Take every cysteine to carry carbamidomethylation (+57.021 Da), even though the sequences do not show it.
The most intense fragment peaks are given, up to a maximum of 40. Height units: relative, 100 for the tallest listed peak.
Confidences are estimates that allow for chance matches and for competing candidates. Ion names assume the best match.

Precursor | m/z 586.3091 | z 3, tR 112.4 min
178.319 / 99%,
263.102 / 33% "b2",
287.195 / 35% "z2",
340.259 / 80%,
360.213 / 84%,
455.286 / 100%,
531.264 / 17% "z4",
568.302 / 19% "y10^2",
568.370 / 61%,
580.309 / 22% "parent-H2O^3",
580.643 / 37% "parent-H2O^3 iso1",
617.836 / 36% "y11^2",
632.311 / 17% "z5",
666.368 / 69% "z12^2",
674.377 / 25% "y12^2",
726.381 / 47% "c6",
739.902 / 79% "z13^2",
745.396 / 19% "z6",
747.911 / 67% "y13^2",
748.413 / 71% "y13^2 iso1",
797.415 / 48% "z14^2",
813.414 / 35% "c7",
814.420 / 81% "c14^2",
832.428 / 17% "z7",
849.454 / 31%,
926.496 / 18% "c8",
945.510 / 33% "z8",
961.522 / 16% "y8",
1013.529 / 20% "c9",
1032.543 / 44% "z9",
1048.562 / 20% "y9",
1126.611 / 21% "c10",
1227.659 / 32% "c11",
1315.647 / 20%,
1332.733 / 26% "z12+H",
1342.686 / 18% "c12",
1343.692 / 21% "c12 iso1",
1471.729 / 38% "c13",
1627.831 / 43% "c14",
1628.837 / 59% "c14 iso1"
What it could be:
#1 FDFLVSSLSITDERK [firm, 99%]
PTMs: none; Elemental formula: C79H125N19O26; Error: +0.7 ppm; Explained intensity: 71%; Bond coverage: 14 of 14; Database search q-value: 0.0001; Order taken from the database: none

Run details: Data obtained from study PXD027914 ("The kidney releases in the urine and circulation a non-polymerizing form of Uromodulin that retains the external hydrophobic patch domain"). Conditions of this sample: organism: Homo sapiens; method: Orbitrap Fusion Lumos, trypsin digest, EThcD. Digestion was done with trypsin. Note that fragmentation was by EThcD.